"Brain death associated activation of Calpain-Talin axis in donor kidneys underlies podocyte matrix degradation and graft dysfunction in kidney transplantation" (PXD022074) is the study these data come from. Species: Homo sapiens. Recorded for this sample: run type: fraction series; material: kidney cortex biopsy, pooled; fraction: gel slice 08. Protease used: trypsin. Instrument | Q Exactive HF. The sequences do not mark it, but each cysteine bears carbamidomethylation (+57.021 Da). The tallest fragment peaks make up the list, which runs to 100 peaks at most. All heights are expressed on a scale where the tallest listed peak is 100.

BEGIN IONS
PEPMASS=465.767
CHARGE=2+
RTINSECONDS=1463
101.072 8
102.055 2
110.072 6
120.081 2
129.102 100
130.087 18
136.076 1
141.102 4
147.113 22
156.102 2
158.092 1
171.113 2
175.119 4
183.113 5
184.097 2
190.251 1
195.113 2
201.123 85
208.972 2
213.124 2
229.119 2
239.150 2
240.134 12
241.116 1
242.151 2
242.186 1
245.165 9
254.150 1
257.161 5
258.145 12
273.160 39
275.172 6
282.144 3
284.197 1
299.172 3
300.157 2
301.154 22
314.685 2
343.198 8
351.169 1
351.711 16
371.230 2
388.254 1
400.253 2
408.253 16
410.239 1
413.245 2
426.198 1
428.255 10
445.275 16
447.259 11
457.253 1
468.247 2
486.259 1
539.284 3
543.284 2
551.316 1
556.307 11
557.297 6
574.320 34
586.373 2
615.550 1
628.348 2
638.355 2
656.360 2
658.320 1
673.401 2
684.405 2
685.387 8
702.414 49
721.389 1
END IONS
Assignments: y1 +K 147.11, y2 +Q 275.17, y3 +L 388.25, y4 +G 445.28, y5 +E 574.32, y6 +K 702.41, y6(2+) 351.71, y7(2+) +I 408.25, b2 +DI 229.12, b4 +KE 486.26, b6 +GL 656.36, y1-H2O 129.10, y1-NH3 130.09, y2-H2O 257.16, y2-NH3 258.15, y3-NH3 371.23, y5-H2O 556.31, y5-NH3 557.30, y6-H2O 684.41, y6-NH3 685.39, y6-NH3(2+) 343.20, b4-H2O 468.25, b6-H2O 638.36, a2 201.12, precursor-NH3(2+) 457.25, GL internal 171.11, LQ internal 242.15, IK internal 242.19, EGL-H2O internal 282.14, GLQ internal 299.17, EGL internal 300.16, immonium Q 101.07, immonium E 102.06
Putative peptide: DIKEGLQK [0.99]
Modifications: none; Molecular formula: C40H71N11O14; Intensity explained: 73%; Cleavages seen: 7 of 7; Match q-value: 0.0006; Organism: Homo sapiens; Precursor neutral mass: 929.519 Da; Order not shown by the fragments: none